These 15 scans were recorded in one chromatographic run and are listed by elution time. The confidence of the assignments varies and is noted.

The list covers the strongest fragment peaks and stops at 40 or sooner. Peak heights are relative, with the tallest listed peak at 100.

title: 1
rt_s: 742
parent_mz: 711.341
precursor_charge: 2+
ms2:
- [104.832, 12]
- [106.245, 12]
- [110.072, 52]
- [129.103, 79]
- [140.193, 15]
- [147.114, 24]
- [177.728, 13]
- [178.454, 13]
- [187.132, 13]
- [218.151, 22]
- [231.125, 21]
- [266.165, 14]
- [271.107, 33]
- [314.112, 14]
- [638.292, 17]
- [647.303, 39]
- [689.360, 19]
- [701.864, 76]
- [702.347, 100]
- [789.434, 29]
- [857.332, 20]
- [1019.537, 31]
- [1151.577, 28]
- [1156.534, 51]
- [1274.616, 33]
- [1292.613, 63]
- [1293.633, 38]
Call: KHSLVGEAEAEHD
Est. probability: 90%
Other possibilities: none in contention
Neutral mass: 1420.667 Da
Explained peaks: 110.072 = imm H; 266.165 = b2+; 271.107 = y2+; 638.292 = y12-H2O++; 647.303 = y12++; 702.347 = precursor-H2O++; 857.332 = y8+; 1151.577 = b11+; 1156.534 = y11+

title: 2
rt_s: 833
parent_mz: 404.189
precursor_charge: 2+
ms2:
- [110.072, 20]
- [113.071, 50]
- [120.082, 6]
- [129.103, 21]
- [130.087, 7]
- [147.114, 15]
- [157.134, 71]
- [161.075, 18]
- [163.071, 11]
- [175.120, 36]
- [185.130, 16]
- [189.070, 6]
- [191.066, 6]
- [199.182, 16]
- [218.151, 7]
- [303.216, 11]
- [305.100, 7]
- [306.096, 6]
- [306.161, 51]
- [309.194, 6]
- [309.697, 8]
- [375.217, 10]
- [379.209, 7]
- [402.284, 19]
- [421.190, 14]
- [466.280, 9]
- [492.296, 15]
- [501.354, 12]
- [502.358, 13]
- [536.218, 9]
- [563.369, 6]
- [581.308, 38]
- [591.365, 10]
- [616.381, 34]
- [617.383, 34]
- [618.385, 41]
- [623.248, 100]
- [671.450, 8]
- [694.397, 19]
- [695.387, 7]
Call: ALSDDMR
Est. probability: 98%
Other possibilities: none in contention
Neutral mass: 806.363 Da
Explained peaks: 157.134 = a2+; 175.120 = y1+; 185.130 = b2+; 306.161 = y2+; 421.190 = y3+; 536.218 = y4+; 623.248 = y5+

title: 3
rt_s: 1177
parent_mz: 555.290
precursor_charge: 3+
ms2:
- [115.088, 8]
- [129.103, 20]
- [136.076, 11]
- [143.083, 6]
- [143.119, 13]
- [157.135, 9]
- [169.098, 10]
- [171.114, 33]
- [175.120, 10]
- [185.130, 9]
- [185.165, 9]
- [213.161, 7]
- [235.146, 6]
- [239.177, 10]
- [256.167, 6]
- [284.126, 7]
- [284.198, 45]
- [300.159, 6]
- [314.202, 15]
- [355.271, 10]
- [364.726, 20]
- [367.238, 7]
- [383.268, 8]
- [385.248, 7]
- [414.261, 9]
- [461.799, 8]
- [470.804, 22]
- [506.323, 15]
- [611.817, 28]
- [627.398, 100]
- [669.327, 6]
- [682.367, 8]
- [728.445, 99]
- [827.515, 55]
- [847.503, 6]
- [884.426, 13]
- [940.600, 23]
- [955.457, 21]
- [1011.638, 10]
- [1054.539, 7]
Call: AALADPAVASDGHELAR
Est. probability: 99%
Other possibilities: none in contention
Neutral mass: 1662.848 Da
Explained peaks: 115.088 = a2+; 143.083 = b2+; 175.120 = y1+; 256.167 = b3+; 611.817 = y12++; 669.327 = y13++; 682.367 = y6+; 884.426 = y8+; 955.457 = y9+; 1054.539 = y10+
Probably mixed in: VALVTPLGGKR (2+, m/z 555.86): 171.114 = b2+; 284.198 = b3+; 383.268 = b4+; 627.398 = y6+; 728.445 = y7+; 827.515 = y8+; 940.600 = y9+; 1011.638 = y10+

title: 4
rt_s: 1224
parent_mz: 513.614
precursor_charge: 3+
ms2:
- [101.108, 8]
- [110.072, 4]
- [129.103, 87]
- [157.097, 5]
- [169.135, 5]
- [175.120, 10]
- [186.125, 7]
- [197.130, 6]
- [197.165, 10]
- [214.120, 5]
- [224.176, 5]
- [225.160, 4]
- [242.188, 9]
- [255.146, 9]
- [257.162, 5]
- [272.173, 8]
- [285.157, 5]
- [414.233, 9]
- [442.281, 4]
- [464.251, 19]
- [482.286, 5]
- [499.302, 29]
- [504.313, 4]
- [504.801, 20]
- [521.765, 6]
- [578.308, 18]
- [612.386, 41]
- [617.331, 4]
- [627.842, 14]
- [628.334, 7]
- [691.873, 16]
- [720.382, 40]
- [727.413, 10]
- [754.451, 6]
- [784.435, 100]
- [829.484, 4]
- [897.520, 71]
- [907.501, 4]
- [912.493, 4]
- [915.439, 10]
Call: VGGAVLDGFASRPHR
Est. probability: 98%
Other possibilities: none in contention
Neutral mass: 1537.820 Da
Explained peaks: 110.072 = imm H; 129.103 = a2+; 157.097 = b2+; 175.120 = y1+; 186.125 = a3+; 214.120 = b3+; 257.162 = a4+; 285.157 = b4+; 464.251 = y8++; 521.765 = y9++; 578.308 = y10++; 627.842 = y11++; 691.873 = y13++; 720.382 = y14++
Probably mixed in: KLGDIGGIPR (2+, m/z 513.31): 242.188 = b2+; 272.173 = y2+; 442.281 = y4+; 499.302 = y5+; 612.386 = y6+; 727.413 = y7+; 754.451 = b8+; 784.435 = y8+; 897.520 = y9+

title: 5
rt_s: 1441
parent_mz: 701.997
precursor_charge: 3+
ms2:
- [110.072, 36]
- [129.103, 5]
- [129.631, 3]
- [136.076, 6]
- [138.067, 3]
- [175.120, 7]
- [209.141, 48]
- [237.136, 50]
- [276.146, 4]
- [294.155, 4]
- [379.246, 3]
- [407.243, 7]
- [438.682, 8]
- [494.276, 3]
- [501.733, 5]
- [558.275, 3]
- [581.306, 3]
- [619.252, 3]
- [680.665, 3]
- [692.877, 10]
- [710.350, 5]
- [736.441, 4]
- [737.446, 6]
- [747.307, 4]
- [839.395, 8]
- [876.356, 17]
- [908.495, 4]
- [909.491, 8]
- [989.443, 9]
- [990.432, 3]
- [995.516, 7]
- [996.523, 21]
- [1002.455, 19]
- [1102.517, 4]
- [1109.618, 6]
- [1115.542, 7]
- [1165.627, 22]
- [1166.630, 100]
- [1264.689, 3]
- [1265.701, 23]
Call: M[+15.9949]RDAEQEIIYEEYKDR
Est. probability: 99%
Other possibilities: none in contention
Neutral mass: 2102.969 Da
Explained peaks: 136.076 = imm Y; 175.120 = y1+; 276.146 = a2+; 438.682 = b7++; 501.733 = y7++; 558.275 = y8++; 581.306 = y4+; 619.252 = b5+; 680.665 = precursor-CH4SO+++; 710.350 = y5+; 747.307 = b6+; 839.395 = y6+; 876.356 = b7+; 989.443 = b8+; 1002.455 = y7+; 1102.517 = b9+; 1115.542 = y8+
Probably mixed in: HVGLSGDVVYTVR (2+, m/z 701.38): 237.136 = b2+; 294.155 = b3+; 407.243 = b4+; 494.276 = b5+; 736.441 = y6+; 995.516 = y9+; 1165.627 = y11+; 1264.689 = y12+

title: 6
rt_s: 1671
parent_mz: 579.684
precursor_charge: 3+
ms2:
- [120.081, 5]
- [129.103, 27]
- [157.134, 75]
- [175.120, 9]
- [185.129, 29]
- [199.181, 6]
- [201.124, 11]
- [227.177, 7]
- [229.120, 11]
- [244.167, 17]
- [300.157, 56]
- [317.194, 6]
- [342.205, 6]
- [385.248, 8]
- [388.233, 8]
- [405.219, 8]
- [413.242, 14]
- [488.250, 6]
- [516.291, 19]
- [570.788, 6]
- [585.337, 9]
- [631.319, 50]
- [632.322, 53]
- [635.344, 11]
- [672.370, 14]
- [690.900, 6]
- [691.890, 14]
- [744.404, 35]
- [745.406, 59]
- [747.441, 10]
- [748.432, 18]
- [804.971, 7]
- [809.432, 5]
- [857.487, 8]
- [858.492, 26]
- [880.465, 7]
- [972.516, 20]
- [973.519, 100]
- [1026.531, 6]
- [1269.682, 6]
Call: KLLLAGDEEALRALPK
Est. probability: 90%
Other possibilities: none in contention
Neutral mass: 1736.030 Da
Explained peaks: 129.103 = y1-H2O+; 244.167 = y2+; 635.344 = y12++; 690.900 = b13++; 691.890 = y13++; 747.441 = b14++; 748.432 = y14++; 804.971 = y15++; 1269.682 = y12+
Probably mixed in: AIDLLDQAAAR (2+, m/z 578.82): 175.120 = y1+; 185.129 = b2+; 300.157 = b3+; 317.194 = y3+; 388.233 = y4+; 413.242 = b4+; 516.291 = y5+; 631.319 = y6+; 744.404 = y7+; 857.487 = y8+; 972.516 = y9+

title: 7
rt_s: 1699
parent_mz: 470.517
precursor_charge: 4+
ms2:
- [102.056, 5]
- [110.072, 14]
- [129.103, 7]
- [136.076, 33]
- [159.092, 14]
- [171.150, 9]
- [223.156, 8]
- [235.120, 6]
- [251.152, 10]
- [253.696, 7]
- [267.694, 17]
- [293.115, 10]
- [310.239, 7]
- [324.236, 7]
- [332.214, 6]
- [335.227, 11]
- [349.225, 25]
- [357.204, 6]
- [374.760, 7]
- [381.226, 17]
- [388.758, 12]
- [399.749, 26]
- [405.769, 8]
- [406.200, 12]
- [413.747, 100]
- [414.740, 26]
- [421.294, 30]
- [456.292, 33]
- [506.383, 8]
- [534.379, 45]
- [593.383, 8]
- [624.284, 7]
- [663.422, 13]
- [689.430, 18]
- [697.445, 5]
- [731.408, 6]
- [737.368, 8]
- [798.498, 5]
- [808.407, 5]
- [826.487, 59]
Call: VVESTDKEVWLVLPHK
Est. probability: 60%
Other possibilities: none in contention
Neutral mass: 1878.039 Da
Explained peaks: 102.056 = imm E; 110.072 = imm H; 129.103 = y1-H2O+; 159.092 = imm W; 171.150 = a2+; 381.226 = y3+; 593.383 = y5+; 689.430 = y6-NH3+

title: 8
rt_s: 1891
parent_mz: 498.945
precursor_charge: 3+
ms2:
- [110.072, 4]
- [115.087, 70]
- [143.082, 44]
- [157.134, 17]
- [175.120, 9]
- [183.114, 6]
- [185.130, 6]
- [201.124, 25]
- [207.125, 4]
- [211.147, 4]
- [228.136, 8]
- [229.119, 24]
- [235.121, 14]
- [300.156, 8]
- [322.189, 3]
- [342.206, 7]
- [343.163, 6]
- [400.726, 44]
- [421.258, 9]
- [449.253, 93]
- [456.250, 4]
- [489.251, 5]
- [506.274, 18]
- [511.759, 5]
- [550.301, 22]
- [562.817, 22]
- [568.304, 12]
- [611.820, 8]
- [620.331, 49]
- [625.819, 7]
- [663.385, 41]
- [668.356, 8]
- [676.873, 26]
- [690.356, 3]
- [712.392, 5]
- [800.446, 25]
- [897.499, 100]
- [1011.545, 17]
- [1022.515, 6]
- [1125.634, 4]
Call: AALDLNPHLEVFR
Est. probability: 99%
Other possibilities: none in contention
Neutral mass: 1493.813 Da
Explained peaks: 110.072 = imm H; 115.087 = a2+; 143.082 = b2+; 157.134 = internal AL-CO; 175.120 = y1+; 185.130 = internal AL; 201.124 = internal LD-CO; 207.125 = internal PH-CO; 228.136 = internal LN; 229.119 = internal LD; 235.121 = internal PH; 300.156 = internal ALD; 322.189 = y2+; 342.206 = internal LDL; 343.163 = internal DLN; 400.726 = y6++; 421.258 = y3+; 449.253 = y7++; 456.250 = internal LDLN; 506.274 = y8++; 550.301 = y4+; 562.817 = y9++; 611.820 = y10-NH3++; 620.331 = y10++; 663.385 = y5+; 668.356 = y11-NH3++; 676.873 = y11++; 712.392 = y12++; 800.446 = y6+; 897.499 = y7+; 1011.545 = y8+

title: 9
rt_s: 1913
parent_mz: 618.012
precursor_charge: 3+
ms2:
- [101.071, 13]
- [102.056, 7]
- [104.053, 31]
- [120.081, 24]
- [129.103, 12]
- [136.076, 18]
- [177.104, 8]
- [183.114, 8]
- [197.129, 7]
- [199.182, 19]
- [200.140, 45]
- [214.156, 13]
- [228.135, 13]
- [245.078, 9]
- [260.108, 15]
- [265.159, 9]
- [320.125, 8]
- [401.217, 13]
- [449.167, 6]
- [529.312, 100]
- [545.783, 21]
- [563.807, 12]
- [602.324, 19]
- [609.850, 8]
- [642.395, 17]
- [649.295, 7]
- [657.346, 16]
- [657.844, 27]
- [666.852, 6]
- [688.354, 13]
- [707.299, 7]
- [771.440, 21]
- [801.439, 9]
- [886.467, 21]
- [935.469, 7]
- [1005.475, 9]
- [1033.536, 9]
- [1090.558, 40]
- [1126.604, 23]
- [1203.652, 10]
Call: IIGLEAEPEVIAAYHAR
Est. probability: 60%
Other possibilities: none in contention
Neutral mass: 1851.014 Da
Explained peaks: 102.056 = imm E; 136.076 = imm Y; 199.182 = a2+; 563.807 = y10++; 688.354 = y6+; 801.439 = y7+; 1126.604 = y10+
Probably mixed in: NLEKDGYNAMQIGFDEIPERK (4+, m/z 617.56): 228.135 = b2+; 529.312 = y4+; 642.395 = y5+; 771.440 = y6+; 886.467 = y7+; 1033.536 = y8+; 1090.558 = y9+

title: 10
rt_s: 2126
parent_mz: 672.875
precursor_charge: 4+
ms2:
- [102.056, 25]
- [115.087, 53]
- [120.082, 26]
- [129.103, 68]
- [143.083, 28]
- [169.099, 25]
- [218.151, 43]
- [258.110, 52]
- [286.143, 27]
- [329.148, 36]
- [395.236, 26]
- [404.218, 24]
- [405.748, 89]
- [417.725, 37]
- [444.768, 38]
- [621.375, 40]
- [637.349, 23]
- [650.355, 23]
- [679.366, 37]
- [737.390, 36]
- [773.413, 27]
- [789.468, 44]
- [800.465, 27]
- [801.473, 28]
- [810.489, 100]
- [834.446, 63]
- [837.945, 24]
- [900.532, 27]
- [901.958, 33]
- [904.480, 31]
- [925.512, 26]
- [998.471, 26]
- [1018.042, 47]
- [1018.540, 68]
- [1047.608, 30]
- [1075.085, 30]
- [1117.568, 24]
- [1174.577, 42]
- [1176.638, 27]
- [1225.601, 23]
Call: AADAVLLGAVGGPKWDEIDPAIRPEK
Est. probability: 90%
Other possibilities: none in contention
Neutral mass: 2687.471 Da
Explained peaks: 102.056 = imm E; 115.087 = a2+; 129.103 = y1-H2O+; 143.083 = b2+; 258.110 = b3+; 286.143 = internal DAV; 329.148 = b4+; 405.748 = y7++; 637.349 = y24++++; 810.489 = y7+; 904.480 = y16++; 925.512 = y8+; 1018.042 = y19++; 1018.540 = y19++ 13C

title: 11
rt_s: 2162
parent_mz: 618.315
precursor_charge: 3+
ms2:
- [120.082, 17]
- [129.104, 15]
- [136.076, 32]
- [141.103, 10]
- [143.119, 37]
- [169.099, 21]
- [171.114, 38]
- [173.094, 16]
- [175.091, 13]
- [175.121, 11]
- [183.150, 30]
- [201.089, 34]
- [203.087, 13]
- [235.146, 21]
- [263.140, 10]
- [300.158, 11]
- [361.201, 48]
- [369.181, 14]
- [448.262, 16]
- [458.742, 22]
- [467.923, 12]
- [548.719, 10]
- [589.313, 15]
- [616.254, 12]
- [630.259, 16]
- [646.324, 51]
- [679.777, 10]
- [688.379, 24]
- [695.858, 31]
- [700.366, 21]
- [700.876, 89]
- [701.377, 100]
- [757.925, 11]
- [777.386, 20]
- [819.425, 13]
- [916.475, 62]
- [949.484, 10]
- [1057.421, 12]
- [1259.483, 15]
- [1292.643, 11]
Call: AEVYVGGVEDALKEMSR
Est. probability: 90%
Other possibilities: none in contention
Neutral mass: 1851.923 Da
Explained peaks: 136.076 = imm Y; 173.094 = a2+; 175.121 = y1+; 201.089 = b2+; 300.158 = b3+; 646.324 = y12++; 695.858 = y13++; 777.386 = y14++; 949.484 = y8+

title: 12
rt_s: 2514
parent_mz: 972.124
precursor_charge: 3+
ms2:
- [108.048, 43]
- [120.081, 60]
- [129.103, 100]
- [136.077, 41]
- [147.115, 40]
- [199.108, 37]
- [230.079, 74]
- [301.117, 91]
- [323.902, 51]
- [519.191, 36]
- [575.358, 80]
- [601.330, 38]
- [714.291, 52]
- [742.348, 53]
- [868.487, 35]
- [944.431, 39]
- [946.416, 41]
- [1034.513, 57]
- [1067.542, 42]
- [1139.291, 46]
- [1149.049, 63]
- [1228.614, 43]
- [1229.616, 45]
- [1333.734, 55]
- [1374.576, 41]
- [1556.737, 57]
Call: NDAAM[+15.9949]VAGTHLFDPETNDYNFPFLAK
Est. probability: 90%
Other possibilities: none in contention
Neutral mass: 2913.350 Da
Explained peaks: 120.081 = imm F; 129.103 = y1-H2O+; 136.077 = imm Y; 147.115 = y1+; 230.079 = b2+; 301.117 = b3+; 519.191 = b5+; 575.358 = y5+; 1034.513 = y17++; 1149.049 = y20++; 1228.614 = y10+; 1229.616 = y10+ 13C

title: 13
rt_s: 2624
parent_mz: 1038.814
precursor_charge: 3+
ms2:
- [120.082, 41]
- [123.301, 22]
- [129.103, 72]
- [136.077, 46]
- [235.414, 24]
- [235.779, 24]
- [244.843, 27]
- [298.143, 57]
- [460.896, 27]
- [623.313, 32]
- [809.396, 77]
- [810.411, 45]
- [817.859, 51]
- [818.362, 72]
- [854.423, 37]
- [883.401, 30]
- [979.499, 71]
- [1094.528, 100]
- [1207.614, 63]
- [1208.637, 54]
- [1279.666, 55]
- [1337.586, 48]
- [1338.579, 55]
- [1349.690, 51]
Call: YDRPAMAQGEMSPEAMAAIDGLWNQAYK
Est. probability: 90%
Other possibilities: none in contention
Neutral mass: 3113.420 Da
Explained peaks: 129.103 = y1-H2O+; 136.077 = imm Y; 298.143 = internal PEA; 623.313 = y5+; 809.396 = y6+; 817.859 = b15++; 818.362 = b15++ 13C; 979.499 = y8+; 1094.528 = y9+; 1207.614 = y10+; 1349.690 = y12+

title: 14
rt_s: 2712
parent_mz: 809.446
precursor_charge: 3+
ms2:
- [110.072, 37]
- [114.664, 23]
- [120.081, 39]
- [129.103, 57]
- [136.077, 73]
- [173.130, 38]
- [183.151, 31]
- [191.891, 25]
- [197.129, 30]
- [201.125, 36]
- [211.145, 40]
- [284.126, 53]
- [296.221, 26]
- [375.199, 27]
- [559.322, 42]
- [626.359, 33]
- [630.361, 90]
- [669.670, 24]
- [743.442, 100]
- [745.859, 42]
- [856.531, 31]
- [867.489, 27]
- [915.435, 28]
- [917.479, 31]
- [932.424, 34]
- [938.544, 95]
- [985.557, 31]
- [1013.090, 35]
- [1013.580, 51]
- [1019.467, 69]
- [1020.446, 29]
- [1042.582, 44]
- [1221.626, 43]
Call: VRQLEALGAPADYGEILAAIEAR
Est. probability: 90%
Other possibilities: none in contention
Neutral mass: 2425.316 Da
Explained peaks: 136.077 = imm Y; 284.126 = internal PAD; 375.199 = y3+; 559.322 = y5+; 626.359 = b5+; 630.361 = y6+; 743.442 = y7+; 856.531 = y8+; 867.489 = b8+; 938.544 = b9+; 985.557 = y9+; 1042.582 = y10+

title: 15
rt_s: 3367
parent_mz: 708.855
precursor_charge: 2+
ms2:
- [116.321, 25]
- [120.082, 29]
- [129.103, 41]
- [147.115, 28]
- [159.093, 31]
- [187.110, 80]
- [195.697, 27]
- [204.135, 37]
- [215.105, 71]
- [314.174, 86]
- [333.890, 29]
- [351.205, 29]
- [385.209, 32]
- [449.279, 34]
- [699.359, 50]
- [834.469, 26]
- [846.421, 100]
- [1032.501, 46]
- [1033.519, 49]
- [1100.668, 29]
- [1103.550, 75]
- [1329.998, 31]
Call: DVVAWFSNFFGK
Est. probability: 99%
Other possibilities: none in contention
Neutral mass: 1415.695 Da
Explained peaks: 120.082 = imm F; 129.103 = y1-H2O+; 147.115 = y1+; 159.093 = imm W; 187.110 = a2+; 204.135 = y2+; 215.105 = b2+; 314.174 = b3+; 351.205 = y3+; 385.209 = b4+; 699.359 = y6+; 846.421 = y7+; 1032.501 = y8+; 1103.550 = y9+

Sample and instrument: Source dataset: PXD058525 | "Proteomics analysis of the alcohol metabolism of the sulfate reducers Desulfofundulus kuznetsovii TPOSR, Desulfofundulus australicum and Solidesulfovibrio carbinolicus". The sample: material: cells; genotype: wild type; treatment: electron donor: methanol; dose: 20 mM; medium: sulfate basal medium with cobalt and vitamin B12; time: mid-exponential phase. Protein cleavage by trypsin. Spectra were acquired by HCD fragmentation; the instrument was Orbitrap Exploris 480.